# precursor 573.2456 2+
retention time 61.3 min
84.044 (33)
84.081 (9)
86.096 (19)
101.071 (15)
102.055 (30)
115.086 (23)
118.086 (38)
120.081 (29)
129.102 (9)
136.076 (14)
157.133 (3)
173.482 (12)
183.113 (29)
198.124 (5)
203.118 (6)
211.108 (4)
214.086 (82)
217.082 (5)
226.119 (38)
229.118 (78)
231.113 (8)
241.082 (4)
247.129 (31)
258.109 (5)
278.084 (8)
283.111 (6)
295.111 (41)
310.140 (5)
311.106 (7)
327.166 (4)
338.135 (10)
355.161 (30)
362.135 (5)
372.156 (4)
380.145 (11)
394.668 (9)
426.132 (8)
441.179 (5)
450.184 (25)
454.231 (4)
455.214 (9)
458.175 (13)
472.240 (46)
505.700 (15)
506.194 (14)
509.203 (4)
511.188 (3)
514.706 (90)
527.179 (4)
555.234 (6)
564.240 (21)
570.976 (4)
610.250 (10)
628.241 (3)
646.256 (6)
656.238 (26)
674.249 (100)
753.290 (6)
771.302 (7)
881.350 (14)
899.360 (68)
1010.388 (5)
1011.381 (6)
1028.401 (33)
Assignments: 118.086 [y1 +V]; 247.129 [y2 +E]; 472.240 [y4 +PQ]; 295.111 [b2 +FM(ox)]; 458.175 [b3 +Y]; 674.249 [b5 +DT]; 771.302 [b6 +P]; 899.360 [b7 +Q]; 1028.401 [b8 +E]; 229.118 [y2-H2O]; 454.231 [y4-H2O]; 455.214 [y4-NH3]; 231.113 [b2-CH4SO]; 509.203 [b4-CH4SO]; 610.250 [b5-CH4SO]; 656.238 [b5-H2O]; 753.290 [b6-H2O]; 881.350 [b7-H2O]; 1010.388 [b8-H2O]; 1011.381 [b8-NH3]; 646.256 [a5]; 564.240 [parent-H2O++]; 198.124 [internal PQ-CO]; 217.082 [internal DT]; 226.119 [internal PQ]; 258.109 [internal QE]; 283.111 [internal M(ox)Y-CO]; 311.106 [internal M(ox)Y]; 327.166 [internal TPQ]; 355.161 [internal PQE]; 362.135 [internal YDT-H2O]; 380.145 [internal YDT]; 426.132 [internal M(ox)YD]; 527.179 [internal M(ox)YDT]; 84.044 [Imm-E-H2O]; 101.071 [Imm-Q]; 102.055 [Imm-E]; 120.081 [Imm-F]; 136.076 [Imm-Y]
Best candidate: FM(ox)YDTPQEV [secure]
Mods: oxidation on M2; Formula: C51H72N10O18S; Theoretical neutral mass: 1144.4747 Da; Precursor mass error: +1.7 ppm; Share of listed intensity explained: 67%; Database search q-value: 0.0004; Protein: Complement factor B (CFB, P00751); Order taken from the database: F1-M2, D4-T5

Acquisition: The sample derives from Homo sapiens. Conditions of this sample: run type: fraction series; strain: SK-N-MC expressing HLA-A*02:01; material: cells; health: Ewing sarcoma; treatment: interferon gamma; dose: 100 IU/mL; time: 24 h; extract: HLA class I peptides (bb7.2 immunoprecipitation); fraction: 8. No protease was added before measurement. Acquired on Orbitrap Fusion with HCD.